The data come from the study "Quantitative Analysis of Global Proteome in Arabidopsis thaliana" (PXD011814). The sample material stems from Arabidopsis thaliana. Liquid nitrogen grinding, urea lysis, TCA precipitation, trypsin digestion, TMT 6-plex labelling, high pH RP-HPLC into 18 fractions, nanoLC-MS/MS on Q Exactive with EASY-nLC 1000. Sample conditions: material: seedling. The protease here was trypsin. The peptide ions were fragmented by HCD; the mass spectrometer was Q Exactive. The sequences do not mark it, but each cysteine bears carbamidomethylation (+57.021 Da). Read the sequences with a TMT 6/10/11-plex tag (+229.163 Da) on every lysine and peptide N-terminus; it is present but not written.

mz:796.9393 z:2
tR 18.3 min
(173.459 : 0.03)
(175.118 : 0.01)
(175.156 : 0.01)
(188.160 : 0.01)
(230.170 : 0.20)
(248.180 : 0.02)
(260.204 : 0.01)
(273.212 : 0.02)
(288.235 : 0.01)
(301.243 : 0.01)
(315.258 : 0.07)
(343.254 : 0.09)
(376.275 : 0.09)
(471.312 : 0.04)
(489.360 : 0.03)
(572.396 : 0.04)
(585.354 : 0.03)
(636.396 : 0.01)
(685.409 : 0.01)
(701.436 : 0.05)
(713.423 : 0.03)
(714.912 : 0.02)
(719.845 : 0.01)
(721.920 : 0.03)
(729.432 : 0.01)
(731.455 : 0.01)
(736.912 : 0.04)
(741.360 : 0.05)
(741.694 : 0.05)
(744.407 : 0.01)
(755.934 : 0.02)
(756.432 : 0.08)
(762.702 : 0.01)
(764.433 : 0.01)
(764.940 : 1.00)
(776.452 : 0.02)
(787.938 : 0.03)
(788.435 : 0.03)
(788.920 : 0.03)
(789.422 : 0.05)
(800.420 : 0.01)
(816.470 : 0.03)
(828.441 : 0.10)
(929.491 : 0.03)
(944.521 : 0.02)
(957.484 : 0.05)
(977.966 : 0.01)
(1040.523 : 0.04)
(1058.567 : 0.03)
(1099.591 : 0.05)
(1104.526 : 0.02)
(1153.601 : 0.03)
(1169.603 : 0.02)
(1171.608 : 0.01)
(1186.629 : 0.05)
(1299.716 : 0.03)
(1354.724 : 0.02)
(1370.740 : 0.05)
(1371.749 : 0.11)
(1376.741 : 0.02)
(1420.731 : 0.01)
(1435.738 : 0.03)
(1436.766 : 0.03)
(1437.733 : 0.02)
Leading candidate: IQNQDEM[+15.9949]LK
Probability: 50%
Other possibilities: IQNQDEM[+15.9949]IK, probability 50%
Mass alone cannot separate the I and L versions.
Labelled peaks for the leading candidate:
| m/z | ion |
|---|---|
| 376.28 | y1 |
| 489.36 | y2 |
| 636.40 | y3 |
| 343.25 | b1 |
| 471.31 | b2 |
| 585.35 | b3 |
| 713.42 | b4 |
| 828.44 | b5 |
| 957.48 | b6 |
| 1104.53 | b7 |
| 572.40 | y3-CH4SO |
| 701.44 | y4-CH4SO |
| 816.47 | y5-CH4SO |
| 944.52 | y6-CH4SO |
| 1058.57 | y7-CH4SO |
| 1186.63 | y8-CH4SO |
| 1040.52 | b7-CH4SO |
| 1153.60 | b8-CH4SO |
| 315.26 | a1 |
| 929.49 | a6 |
| 764.94 | parent-CH4SO²⁺ |
| 787.94 | parent-H2O²⁺ |
| 788.44 | parent-NH3²⁺ |
| 230.17 | cleaved tag |